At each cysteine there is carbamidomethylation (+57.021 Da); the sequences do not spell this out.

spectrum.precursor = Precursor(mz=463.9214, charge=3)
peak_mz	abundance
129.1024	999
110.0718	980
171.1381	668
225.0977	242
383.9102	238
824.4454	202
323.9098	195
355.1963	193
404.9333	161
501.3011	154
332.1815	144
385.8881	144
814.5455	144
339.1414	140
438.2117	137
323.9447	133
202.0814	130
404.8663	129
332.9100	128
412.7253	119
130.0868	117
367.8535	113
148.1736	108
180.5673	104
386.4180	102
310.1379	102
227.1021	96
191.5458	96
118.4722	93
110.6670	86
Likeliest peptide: HSNVKPPEPEKK - secure, 99%
Mods: none
Calculated mass: 1388.7412 Da
Precursor error: +0.8 ppm
Matched intensity: 54%
Backbone bonds with an ion: 6 of 11
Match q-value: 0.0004
Peaks accounted for: immonium H = 110.0718, y(1)-18 = 129.1024, y(1)-17 = 130.0868, b(2) = 225.0977, b(6)(2+) = 332.1815, b(3) = 339.1414, y(6)-18(2+) = 355.1963, y(7)(2+) = 412.7253, b(4) = 438.2117, y(4) = 501.3011, y(7) = 824.4454

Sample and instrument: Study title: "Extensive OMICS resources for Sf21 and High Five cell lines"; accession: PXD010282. The study's record names Spodoptera frugiperda and Trichoplusia ni. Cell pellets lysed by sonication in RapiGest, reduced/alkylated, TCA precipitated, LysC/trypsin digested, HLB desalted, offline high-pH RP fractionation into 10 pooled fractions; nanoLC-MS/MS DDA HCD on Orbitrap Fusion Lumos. Sample conditions: strain: Sf21; material: cells; extract: tryptic peptides, high pH reversed-phase prefractionated; method: MaxQuant Andromeda peak list, HCD FTMS. Proteins were subjected to digestion with trypsin. Where isotope peaks gave a fragment's charge, it was converted to its singly charged m/z.